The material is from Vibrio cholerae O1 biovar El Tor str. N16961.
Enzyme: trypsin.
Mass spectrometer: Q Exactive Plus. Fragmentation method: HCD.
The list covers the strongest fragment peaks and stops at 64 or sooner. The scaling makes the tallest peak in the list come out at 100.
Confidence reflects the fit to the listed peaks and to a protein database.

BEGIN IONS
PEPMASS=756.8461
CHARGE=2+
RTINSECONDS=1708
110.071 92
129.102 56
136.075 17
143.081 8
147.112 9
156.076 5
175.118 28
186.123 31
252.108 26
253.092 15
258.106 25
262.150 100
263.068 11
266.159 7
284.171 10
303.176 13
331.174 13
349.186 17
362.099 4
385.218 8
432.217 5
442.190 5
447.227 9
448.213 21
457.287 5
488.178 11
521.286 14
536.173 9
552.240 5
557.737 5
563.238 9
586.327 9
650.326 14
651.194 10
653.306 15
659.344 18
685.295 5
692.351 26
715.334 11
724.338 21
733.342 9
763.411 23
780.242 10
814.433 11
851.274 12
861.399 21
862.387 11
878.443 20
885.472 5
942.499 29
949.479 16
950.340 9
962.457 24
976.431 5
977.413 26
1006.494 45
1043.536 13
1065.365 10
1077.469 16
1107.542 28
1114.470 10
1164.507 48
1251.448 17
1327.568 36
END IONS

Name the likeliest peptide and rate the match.
GKYSDTSDNLEQR (confident)

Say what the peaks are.
136.075,immonium Y
175.118,y(1)
186.123,b(2)
303.176,y(2)
331.174,b(3)-H2O
349.186,b(3)
432.217,y(3)
659.344,y(5)
861.399,y(7)
962.457,y(8)
1077.469,y(9)
1164.507,y(10)
1327.568,y(11)

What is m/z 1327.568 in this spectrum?
The peak at m/z 1327.568 comes from y(11), that is, the last 11 residues (YSDTSDNLEQR), charge 1+.

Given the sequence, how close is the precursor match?
That is an error of -5.0 ppm, since the calculated m/z is 756.8499.

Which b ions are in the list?
b2 and b3.